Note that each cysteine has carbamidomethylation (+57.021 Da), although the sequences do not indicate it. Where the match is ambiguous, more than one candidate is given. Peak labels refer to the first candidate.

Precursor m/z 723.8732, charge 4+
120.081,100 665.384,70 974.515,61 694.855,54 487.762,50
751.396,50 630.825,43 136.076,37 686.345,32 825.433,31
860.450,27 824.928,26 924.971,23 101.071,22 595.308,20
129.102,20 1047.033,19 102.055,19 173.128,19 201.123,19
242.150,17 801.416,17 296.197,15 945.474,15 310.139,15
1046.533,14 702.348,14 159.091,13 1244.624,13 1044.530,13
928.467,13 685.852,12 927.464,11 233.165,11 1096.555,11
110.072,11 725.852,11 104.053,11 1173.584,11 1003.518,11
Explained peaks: y_6 at 665.384; y_9 +PPD at 974.515; y_9++ at 487.762; y_11++ +SQ at 595.308; y_12++ +A at 630.825; y_13++ +Q at 694.855; y_14++ +L at 751.396; y_15++ +F at 824.928; y_16++ +A at 860.450; y_17++ +E at 924.971; y_20++ +SGV at 1046.533; b_2 +LS at 201.123; b_6 at 702.348; b_7 +V at 801.416; b_9 +SG at 945.474; b_10 +V at 1044.530; b_11 +E at 1173.584; b_12 +A at 1244.624; y_1-H2O at 129.102; y_13-H2O++ at 685.852; y_13-NH3++ at 686.345; b_3-H2O at 296.197; b_9-H2O at 927.464; a_2 at 173.128; internal LQ at 242.150; internal PPD at 310.139; immonium Q at 101.071; immonium E at 102.055; immonium M at 104.053; immonium H at 110.072; immonium F at 120.081; y_15++ isotope at 825.433; b_9-H2O isotope at 928.467; y_20++ isotope at 1047.033
Ranked matches:
#1 LSLMEQVSGVEAFLQASQPPDPHRGAK	99%
Modifications: none
Molecular formula: C126H202N36O40S
Monoisotopic mass: 2891.4600 Da
Precursor mass error: +1.3 ppm
Matched intensity: 91%
Protein: Insulin receptor substrate 2 (IRS2, Q9Y4H2)
Measured neutral mass: 2891.464 Da
Residues the ladder does not order: L1-S2, L3-Q6, S8-G9, S17-Q18, P19-D21, P22-K27

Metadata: Source species: Homo sapiens. Sample details: extract: whole proteome; method: triplex SILAC (light/medium/heavy), basic reversed-phase fractionation, Q Exactive; silac mix: light DMSO, medium lenalidomide 1 uM, heavy lenalidomide 10 uM; fraction: 03. For digestion, trypsin was used. Fragmentation = HCD.